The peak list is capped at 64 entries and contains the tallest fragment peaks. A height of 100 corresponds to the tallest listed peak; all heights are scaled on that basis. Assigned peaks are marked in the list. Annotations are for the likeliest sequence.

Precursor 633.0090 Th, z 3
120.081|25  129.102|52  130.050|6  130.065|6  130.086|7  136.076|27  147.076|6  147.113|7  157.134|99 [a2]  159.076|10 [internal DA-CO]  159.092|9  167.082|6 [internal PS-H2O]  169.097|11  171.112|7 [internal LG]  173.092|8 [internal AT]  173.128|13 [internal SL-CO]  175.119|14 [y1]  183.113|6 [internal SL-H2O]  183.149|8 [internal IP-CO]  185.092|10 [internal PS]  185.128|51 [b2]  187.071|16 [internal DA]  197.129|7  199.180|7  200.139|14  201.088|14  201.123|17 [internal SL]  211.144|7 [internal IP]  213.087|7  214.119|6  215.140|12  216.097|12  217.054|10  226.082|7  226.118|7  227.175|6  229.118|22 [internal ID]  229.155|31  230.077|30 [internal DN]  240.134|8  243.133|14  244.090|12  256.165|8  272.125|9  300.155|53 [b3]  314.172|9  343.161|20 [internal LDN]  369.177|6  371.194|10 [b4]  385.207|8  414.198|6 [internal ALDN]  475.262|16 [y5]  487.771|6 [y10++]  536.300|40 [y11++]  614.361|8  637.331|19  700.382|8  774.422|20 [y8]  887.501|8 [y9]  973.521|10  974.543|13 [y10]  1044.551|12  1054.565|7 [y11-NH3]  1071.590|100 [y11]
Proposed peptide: AIDALDNIPSLGNKGAATR
How sure: confident, 99%
Mods: none
Molecular formula: C80H137N25O28
Mass error: -0.7 ppm
Share of listed intensity explained: 59%
Cleavages seen: 9 of 18
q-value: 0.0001
Precursor neutral mass: 1896.005 Da
Termini: one end was not made by the enzyme

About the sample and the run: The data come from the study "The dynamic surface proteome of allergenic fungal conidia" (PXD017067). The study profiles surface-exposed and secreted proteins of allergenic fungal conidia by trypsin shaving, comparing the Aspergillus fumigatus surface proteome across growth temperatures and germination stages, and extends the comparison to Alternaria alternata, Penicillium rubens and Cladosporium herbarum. Sample conditions: organism: Alternaria alternata; material: resting conidia. The digest was prepared with trypsin. Recorded on Q Exactive.